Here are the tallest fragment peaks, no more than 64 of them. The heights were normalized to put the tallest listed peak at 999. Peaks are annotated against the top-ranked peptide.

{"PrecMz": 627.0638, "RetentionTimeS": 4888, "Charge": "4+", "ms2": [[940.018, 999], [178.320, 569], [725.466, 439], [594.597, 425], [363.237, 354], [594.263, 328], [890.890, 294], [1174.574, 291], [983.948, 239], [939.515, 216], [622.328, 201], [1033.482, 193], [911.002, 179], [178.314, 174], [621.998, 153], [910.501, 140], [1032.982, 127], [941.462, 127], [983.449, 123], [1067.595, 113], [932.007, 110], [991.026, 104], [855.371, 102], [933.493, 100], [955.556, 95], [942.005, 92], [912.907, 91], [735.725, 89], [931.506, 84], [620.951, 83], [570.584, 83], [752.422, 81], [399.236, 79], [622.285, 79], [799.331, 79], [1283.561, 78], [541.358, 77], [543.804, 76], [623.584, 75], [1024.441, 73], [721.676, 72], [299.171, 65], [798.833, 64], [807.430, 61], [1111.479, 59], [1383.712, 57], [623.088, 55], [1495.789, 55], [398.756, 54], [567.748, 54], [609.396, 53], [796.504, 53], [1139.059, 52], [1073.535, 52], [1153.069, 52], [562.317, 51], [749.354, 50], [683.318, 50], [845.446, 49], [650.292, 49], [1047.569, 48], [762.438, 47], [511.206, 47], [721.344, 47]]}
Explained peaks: [(725.466, "y7"), (363.237, "y7++"), (796.504, "y8"), (398.756, "y8++"), (541.358, "z5"), (798.833, "b15++"), (855.371, "b16++"), (570.584, "b16+++"), (890.890, "b17++"), (594.263, "b17+++"), (650.292, "b19+++"), (683.318, "b20+++"), (1024.441, "c8"), (1111.479, "c9"), (1283.561, "c11"), (983.449, "c19++"), (1032.982, "c20++"), (1139.059, "c22++"), (1174.574, "c23++"), (594.597, "b17+++ iso1"), (799.331, "b15++ iso1"), (983.948, "c19++ iso1"), (1033.482, "c20++ iso1")]
Peptide: MNVDLHC[+57.0215]HSTASDGALAPAVLVAR
Probability correct: 0.90
Cleavages seen: 10 of 23 | Residues the ladder does not order: M1-H8, T10-A11, S12-A15, P18-A19, L21-V22

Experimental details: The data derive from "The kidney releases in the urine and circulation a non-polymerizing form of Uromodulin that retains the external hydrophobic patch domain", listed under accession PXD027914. Sample conditions: organism: Homo sapiens; method: Orbitrap Fusion Lumos, trypsin digest, EThcD. Proteins were subjected to digestion with trypsin. Fragmentation = EThcD.